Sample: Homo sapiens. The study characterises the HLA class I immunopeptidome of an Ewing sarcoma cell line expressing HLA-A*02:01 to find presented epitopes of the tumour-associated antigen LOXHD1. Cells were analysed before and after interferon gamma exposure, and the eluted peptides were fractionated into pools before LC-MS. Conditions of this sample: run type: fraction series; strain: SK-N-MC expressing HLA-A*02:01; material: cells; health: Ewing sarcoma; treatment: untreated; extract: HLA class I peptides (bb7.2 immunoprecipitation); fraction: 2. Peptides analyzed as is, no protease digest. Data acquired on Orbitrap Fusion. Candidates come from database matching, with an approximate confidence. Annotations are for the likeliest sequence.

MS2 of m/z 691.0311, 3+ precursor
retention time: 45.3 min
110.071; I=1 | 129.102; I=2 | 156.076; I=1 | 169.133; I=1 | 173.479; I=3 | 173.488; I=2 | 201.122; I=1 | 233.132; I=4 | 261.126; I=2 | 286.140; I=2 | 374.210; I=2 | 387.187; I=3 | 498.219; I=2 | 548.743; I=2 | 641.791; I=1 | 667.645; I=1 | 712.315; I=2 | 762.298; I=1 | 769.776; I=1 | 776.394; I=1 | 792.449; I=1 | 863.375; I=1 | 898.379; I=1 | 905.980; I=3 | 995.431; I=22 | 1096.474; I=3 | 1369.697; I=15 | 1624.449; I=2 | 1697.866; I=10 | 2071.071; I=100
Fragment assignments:
156.076	y1
863.375	y8
1369.697	y13
1697.866	y17
905.980	y18^2
261.126	b2
374.210	b3
233.132	a2
2071.071	parent
110.071	imm. H
Match: M[Oxidation]LISAGLPPLKASHSAHSTH
Confidence in the match: 0.90
Mods: oxidation on M1 | Theoretical neutral mass: 2070.0680 Da | Precursor mass error: +1.7 ppm | Share of listed intensity explained: 72% | Backbone bonds with an ion: 5 of 19 | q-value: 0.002 | Precursor neutral mass: 2070.071 Da | Residues the ladder does not order: M1-L2, S4-L7, P8-A12, S13-T19